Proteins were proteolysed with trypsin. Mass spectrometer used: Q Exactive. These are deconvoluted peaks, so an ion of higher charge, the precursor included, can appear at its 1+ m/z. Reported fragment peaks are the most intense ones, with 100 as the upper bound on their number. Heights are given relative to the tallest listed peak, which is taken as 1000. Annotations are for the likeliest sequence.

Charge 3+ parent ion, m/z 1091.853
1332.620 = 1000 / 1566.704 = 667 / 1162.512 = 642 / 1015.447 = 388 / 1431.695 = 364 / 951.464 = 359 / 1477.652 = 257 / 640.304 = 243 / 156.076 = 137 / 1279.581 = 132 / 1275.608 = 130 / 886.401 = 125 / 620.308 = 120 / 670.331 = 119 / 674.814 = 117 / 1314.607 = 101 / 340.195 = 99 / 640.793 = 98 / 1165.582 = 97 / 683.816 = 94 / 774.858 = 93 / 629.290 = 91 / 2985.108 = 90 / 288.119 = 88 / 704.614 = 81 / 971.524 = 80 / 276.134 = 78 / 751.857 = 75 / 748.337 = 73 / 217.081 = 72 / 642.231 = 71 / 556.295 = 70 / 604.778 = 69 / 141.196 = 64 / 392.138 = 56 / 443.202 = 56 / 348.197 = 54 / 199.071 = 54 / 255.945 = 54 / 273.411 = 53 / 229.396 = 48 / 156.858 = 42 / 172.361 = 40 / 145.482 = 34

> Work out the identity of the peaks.
* 156.076 = y1 +H
* 340.195 = y3 +AI
* 443.202 = y4 +C
* 556.295 = y5 +L
* 670.331 = y6 +N
* 886.401 = y8 +DT
* 1015.447 = y9 +E
* 1162.512 = y10 +F
* 1275.608 = y11 +L
* 1332.620 = y12 +G
* 1431.695 = y13 +V
* 276.134 = b2 +FQ
* 620.308 = b6
* 951.464 = b9 +M[Oxidation]AL
* 1279.581 = b12 +QEA
* 1566.704 = b15 +SEA
* 629.290 = y11-18^2
* 1314.607 = y12-18
* 1477.652 = b14-18
* 199.071 = internal SE-18
* 217.081 = internal SE
* 288.119 = internal EAS

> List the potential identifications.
{"FQSSAVM[Oxidation]ALQEASEAYLVGLFEDTNLCAIH": "very strong"}

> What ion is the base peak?
m/z 1332.620 is assigned as y12, that is, the last 12 residues (GLFEDTNLCAIH), charge 1+.

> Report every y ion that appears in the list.
y1, y3, y4, y5, y6, y8, y9, y10, y11, y12 and y13.

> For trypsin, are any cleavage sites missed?
No missed sites.

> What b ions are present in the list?
b2, b6, b9, b12 and b15.